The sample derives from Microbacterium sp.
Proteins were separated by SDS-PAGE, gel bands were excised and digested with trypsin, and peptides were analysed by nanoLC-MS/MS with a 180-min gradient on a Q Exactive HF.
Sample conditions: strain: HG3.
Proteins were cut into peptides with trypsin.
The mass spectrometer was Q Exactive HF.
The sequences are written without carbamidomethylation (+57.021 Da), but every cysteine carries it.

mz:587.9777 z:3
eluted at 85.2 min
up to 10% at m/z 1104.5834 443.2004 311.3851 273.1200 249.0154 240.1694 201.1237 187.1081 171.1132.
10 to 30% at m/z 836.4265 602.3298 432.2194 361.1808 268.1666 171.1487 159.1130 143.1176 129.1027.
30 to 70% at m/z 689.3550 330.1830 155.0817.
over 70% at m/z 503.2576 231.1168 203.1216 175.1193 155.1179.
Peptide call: VMVVTEPGLFSVAAADR (confidence 0.99)
Calculated mass: 1760.9131 Da; Precursor error: -1.0 ppm; Share of listed intensity explained: 83%; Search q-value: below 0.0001; Precursor neutral mass: 1760.911 Da
Annotation: 503.2576 [y5], 175.1193 [y1], 203.1216 [a2], 231.1168 [b2], 689.3550 [y7], 330.1830 [b3], 155.0817 [internal PG], 432.2194 [y4], 836.4265 [y8], 602.3298 [y6], 268.1666 [internal PGL], 159.1130 [internal SV-28], 361.1808 [y3], 143.1176 [internal GL-28], 273.1200 [y2-17], 171.1132 [internal GL], 201.1237 [internal VT], 187.1081 [internal SV]